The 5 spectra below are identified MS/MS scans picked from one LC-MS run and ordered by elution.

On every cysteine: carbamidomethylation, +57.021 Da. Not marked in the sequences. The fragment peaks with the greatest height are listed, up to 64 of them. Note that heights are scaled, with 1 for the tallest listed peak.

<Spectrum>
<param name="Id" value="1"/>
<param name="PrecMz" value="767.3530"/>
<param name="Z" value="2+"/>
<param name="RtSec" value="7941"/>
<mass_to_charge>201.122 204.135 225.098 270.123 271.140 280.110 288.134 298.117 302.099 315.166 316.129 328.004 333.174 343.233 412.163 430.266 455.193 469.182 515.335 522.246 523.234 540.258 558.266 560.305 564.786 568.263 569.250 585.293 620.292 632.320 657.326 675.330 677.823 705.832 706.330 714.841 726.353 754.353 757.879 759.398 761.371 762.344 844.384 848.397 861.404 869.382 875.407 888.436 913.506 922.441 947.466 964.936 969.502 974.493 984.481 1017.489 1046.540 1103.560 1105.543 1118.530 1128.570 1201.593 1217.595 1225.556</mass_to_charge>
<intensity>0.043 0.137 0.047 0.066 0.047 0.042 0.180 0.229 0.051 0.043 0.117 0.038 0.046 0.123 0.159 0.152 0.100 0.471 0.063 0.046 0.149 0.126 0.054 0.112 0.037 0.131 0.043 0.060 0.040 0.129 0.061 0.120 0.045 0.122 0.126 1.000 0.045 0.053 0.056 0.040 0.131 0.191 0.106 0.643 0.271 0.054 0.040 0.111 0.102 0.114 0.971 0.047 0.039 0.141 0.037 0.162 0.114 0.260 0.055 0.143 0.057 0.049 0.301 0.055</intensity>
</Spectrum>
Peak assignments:
ion	m/z
y3 +PVK	343.23
y4 +S	430.27
y6 +SD	632.32
y7 +E	761.37
y8 +S	848.40
y9 +V	947.47
y10 +V	1046.54
y11 +G	1103.56
y12 +N	1217.60
b2 +EW	316.13
b2-H2O	298.12
b3-H2O	412.16
b4-H2O	469.18
b7-H2O	754.35
a2	288.13
int NGV	271.14
Top candidate: EWNGVVSESDSPVK with an M+1 precursor - fairly confident

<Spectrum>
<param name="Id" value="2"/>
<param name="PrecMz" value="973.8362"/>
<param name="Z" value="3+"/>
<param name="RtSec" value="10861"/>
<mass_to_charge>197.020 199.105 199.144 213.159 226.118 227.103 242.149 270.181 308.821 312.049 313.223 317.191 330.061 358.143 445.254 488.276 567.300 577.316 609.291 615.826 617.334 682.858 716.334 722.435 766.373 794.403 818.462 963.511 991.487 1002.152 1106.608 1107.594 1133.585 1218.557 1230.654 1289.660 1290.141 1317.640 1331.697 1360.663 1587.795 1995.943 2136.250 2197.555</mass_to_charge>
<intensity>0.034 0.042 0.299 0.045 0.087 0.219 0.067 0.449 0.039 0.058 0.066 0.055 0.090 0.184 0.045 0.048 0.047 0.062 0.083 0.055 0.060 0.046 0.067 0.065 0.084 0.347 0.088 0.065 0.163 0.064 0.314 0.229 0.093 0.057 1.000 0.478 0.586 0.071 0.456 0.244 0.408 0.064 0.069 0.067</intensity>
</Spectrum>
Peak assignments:
ion	m/z
y5	577.32
y7 +LQ	818.46
y10 +DTV	1133.59
y10++	567.30
y11 +P	1230.65
y11++	615.83
y14 +PEM	1587.80
y14++	794.40
y23++	1289.66
y25++ +AA	1360.66
b2 +VV	199.14
b3 +A	270.18
b7	722.44
b11	1106.61
b13 +PQ	1331.70
int VL	213.16
int PQ	226.12
int EP	227.10
int LQ	242.15
int PEM	358.14
Top candidate: VVAAPQRPGTEPQPEMPDTVLQSETLK with an M+1 precursor - fairly confident

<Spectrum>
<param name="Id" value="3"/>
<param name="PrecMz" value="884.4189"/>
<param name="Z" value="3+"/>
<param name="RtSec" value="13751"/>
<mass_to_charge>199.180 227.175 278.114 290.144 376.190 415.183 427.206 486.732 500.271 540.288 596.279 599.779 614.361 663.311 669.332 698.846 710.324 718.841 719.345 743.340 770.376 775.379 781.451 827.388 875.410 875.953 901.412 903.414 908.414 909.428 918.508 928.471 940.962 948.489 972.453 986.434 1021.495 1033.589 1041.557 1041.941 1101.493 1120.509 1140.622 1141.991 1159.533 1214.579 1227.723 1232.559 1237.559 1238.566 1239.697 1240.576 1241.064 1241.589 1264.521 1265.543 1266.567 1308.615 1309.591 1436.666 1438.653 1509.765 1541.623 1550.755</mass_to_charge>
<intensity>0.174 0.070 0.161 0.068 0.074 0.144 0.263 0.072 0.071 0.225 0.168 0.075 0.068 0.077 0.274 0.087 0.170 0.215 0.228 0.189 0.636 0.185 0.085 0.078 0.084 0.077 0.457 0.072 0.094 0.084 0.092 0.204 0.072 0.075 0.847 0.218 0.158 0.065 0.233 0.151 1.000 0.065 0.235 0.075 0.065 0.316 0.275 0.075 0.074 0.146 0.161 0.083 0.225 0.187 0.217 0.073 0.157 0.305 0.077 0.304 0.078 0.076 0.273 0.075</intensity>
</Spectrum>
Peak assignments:
ion	m/z
y2 +DR	290.14
y3 +H	427.21
y4 +L	540.29
y5 +E	669.33
y6 +T	770.38
y7 +M	901.41
y8 +A	972.45
y8++	486.73
y9 +E	1101.49
y10 +L	1214.58
y21++	1240.58
y21+++	827.39
b4	415.18
b8	908.41
b9 +I	1021.50
b11 +TD	1237.56
b12 +A	1308.62
b13 +Q	1436.67
b13++	718.84
b14++ +L	775.38
b16++ +EA	875.41
b22++	1238.57
y11-NH3++	663.31
b13-NH3++	710.32
b13++ iso1	719.35
Top candidate: AVEDINEHITDAQLEAMTELHDR with an M+1 precursor - fairly confident

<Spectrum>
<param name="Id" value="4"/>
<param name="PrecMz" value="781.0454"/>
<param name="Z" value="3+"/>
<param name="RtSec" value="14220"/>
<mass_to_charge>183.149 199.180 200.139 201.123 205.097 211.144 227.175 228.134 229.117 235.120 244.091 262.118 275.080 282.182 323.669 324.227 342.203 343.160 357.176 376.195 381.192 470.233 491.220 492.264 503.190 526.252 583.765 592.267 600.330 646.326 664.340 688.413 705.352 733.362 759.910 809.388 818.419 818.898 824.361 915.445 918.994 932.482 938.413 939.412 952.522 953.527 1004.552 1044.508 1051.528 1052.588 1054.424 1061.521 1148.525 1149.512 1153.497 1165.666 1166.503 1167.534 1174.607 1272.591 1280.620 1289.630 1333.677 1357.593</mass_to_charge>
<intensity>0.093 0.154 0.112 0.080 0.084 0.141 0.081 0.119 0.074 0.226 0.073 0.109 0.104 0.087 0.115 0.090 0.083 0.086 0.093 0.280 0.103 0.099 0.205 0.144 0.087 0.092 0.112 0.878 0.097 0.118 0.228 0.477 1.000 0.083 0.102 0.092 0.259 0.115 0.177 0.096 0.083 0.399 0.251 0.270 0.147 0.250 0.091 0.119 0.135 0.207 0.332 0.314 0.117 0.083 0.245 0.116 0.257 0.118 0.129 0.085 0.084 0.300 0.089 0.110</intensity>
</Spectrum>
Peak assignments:
ion	m/z
y3 +SNR	376.20
y4 +D	491.22
y5 +T	592.27
y6 +I	705.35
y8 +NL	932.48
y9 +E	1061.52
y10 +L	1174.61
y11 +D	1289.63
b2 +HP	235.12
b7	664.34
b9 +CN	938.41
b10++ +L	526.25
b11++ +D	583.77
y8-NH3	915.45
b7-H2O	646.33
b7-H2O++	323.67
b15-H2O++	809.39
int LI-CO	199.18
int NL-CO	200.14
int VT	201.12
int LI	227.18
int NL	228.13
int LD	229.12
int EN	244.09
int CN	275.08
int LDL	342.20
int NLD	343.16
int LEN	357.18
int CNLD	503.19
b9 iso1	939.41
Top candidate: HPSAVTACNLDLENLITDSNR with an M+1 precursor - fairly confident

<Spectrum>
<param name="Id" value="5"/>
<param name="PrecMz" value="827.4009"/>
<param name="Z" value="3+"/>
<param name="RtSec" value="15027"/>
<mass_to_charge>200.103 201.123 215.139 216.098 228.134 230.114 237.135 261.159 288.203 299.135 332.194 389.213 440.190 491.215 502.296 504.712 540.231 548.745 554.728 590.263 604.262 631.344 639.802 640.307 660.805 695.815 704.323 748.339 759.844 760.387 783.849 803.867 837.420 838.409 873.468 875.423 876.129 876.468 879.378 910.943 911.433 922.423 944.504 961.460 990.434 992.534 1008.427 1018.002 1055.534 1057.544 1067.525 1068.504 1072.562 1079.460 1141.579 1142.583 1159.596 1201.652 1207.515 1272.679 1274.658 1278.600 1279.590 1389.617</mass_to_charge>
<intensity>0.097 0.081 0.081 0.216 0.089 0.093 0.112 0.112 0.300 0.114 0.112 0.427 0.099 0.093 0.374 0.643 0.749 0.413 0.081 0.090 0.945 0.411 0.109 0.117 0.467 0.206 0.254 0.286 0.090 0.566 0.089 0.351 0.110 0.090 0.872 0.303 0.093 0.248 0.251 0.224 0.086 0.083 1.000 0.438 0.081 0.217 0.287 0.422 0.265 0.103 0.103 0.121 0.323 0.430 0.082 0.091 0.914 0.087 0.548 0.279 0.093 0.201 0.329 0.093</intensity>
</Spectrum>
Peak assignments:
ion	m/z
y3 +GQK	332.19
y4 +G	389.21
y5 +L	502.30
y6 +E	631.34
y7 +E	760.39
y8 +L	873.47
y9 +A	944.50
y10 +Q	1072.56
y11 +S	1159.60
y12 +L	1272.68
b2 +VH	237.14
b7	748.34
b8 +M	879.38
b8++	440.19
b9 +E	1008.43
b9++	504.71
b10 +A	1079.46
b10++	540.23
b11 +Q	1207.52
b11++	604.26
b12++ +L	660.81
b13++ +S	704.32
b15++ +QA	803.87
y10-NH3	1055.53
y11-H2O	1141.58
y11-NH3	1142.58
b13-H2O	1389.62
b13-NH3++	695.82
b14-NH3++	759.84
int AQ	200.10
int LS	201.12
int SQ	216.10
int LGG	228.13
Top candidate: VHSHSAEMEAQLSQALEELGGQK with an M+1 precursor - fairly confident

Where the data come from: Sample from Homo sapiens. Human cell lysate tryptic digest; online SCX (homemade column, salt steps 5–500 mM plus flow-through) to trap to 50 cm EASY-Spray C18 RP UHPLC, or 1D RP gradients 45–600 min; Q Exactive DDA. The sample: material: cell lysate tryptic digest; method: 1D RP UHPLC-MS/MS, 480 min gradient. The protease here was trypsin. MS/MS fragmentation: HCD.